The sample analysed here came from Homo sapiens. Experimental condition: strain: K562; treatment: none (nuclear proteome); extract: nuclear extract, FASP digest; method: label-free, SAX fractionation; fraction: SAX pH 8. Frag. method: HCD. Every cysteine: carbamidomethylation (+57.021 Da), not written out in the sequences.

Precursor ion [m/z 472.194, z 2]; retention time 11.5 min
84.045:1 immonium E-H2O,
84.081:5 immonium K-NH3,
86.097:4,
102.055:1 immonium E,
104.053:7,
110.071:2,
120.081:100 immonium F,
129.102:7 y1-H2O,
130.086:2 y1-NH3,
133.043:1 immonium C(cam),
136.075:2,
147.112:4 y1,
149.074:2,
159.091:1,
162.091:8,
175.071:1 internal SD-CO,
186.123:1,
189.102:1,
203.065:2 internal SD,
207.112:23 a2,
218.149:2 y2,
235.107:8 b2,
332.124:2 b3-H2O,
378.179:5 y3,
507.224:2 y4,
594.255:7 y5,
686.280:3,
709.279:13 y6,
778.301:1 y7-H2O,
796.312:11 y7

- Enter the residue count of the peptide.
  Peptide length = 8 residues.

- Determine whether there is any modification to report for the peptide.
  Negative.

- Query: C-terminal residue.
  Lysine, i.e. K.

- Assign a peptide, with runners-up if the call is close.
  FSDSECAK [0.99]

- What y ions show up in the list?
  y1, y2, y3, y4, y5, y6 and y7.

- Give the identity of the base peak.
  Peak m/z 120.081 -> immonium F: the immonium ion of phenylalanine.

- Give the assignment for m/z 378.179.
  m/z 378.179 corresponds to y3, i.e. the last 3 residues (CAK), charge 1+.

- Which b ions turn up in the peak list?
  b2.